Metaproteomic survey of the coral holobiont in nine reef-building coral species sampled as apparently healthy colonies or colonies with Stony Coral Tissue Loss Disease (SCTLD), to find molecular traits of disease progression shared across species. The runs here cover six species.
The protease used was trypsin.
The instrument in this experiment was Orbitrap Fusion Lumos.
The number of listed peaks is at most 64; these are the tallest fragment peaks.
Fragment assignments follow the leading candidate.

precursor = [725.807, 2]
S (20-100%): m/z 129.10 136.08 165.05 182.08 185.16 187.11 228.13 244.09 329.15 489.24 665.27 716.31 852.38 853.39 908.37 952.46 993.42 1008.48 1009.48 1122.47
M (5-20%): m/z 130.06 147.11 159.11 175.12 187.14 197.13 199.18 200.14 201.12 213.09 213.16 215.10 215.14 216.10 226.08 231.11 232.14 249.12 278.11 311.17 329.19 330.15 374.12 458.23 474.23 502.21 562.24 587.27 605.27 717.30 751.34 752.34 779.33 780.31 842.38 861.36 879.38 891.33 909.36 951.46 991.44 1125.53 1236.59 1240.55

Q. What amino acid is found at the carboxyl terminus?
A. Y (tyrosine).

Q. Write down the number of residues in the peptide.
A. The peptide has 11 residues.

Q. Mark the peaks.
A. 182.08 [y_1] | 329.15 [y_2] | 215.10 [b_2] | 458.23 [b_4] | 587.27 [b_5] | 716.31 [b_6] | 879.38 [b_7] | 993.42 [b_8] | 861.36 [b_7-H2O] | 187.11 [a_2] | 374.12 [int. DEE] | 502.21 [int. KDEE] | 136.08 [immonium Y]

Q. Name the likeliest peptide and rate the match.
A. DVKDEEYNEFY
P(correct): 99%
Lower-ranked matches: none close

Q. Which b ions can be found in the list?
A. b2, b4, b5, b6, b7 and b8.

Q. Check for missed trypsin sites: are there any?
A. The missed-cleavage count is 1, with no cut after K3.

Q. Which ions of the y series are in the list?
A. y1 and y2.